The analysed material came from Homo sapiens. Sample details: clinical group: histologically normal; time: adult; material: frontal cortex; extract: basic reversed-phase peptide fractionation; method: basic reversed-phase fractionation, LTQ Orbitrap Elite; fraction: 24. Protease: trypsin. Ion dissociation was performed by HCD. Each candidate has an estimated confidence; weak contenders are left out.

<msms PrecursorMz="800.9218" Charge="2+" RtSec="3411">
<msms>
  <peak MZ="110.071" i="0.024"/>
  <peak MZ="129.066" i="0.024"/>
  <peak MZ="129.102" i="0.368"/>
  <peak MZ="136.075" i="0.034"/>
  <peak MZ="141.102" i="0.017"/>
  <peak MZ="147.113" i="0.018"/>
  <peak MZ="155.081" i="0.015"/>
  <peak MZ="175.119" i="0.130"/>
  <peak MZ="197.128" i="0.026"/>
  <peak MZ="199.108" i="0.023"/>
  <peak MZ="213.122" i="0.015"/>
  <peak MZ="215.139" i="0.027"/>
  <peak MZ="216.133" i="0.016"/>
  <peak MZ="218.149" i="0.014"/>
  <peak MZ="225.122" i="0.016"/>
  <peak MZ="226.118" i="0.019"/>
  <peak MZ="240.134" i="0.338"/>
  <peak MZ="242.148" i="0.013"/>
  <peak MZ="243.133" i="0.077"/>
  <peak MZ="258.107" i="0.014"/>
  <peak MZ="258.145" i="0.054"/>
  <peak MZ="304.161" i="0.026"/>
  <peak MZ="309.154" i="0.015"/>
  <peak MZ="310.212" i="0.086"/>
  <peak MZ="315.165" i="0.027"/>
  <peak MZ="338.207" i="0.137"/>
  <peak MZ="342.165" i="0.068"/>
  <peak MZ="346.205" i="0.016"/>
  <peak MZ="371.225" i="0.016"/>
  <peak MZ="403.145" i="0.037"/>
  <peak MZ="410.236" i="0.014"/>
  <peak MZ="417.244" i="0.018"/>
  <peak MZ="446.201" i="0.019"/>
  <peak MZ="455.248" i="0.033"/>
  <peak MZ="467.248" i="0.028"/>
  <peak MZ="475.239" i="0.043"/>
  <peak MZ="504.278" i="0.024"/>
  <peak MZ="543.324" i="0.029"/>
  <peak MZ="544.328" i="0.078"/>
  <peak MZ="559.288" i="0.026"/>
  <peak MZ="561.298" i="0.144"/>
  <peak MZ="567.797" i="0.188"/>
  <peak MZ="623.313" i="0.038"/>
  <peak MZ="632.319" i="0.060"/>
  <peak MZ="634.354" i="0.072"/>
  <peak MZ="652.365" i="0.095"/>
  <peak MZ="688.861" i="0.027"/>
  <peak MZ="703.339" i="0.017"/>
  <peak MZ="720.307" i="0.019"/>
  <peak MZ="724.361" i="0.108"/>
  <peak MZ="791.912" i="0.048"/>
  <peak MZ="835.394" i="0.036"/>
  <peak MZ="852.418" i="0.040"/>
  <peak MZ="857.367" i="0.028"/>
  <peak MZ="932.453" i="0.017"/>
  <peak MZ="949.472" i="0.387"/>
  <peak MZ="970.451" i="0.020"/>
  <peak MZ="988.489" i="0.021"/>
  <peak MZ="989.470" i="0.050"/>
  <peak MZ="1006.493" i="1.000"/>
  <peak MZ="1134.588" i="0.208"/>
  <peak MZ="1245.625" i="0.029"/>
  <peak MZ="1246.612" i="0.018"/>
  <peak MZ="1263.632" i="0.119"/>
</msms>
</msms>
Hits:
1. (pyro)-QLIEKGPQYGSLER (prob. 99%)
Monoisotopic mass: 1599.8257 Da
Explained intensity: 81%
Bond coverage: 12 of 13
Peak assignments:
136.075  imm(Y)
155.081  internal GP
175.119  y1
197.128  a2
215.139  internal IE-CO
225.122  b2
226.118  internal PQ
240.134  internal EK-H2O
243.133  internal IE
258.145  internal EK
304.161  y2
310.212  a3
315.165  internal EKG
338.207  b3
371.225  internal IEK
417.244  y3
446.201  internal GPQY
467.248  b4
475.239  y8²⁺
504.278  y4
559.288  y10-NH3²⁺
561.298  y5
567.797  y10²⁺
623.313  y11-H2O²⁺
632.319  y11²⁺
634.354  b6-H2O
652.365  b6
688.861  y12²⁺
724.361  y6
791.912  prec-H2O²⁺
835.394  y7-NH3
852.418  y7
932.453  y8-NH3
949.472  y8
988.489  y9-H2O
989.470  y9-NH3
1006.493  y9
1134.588  y10
1245.625  y11-H2O
1246.612  y11-NH3
1263.632  y11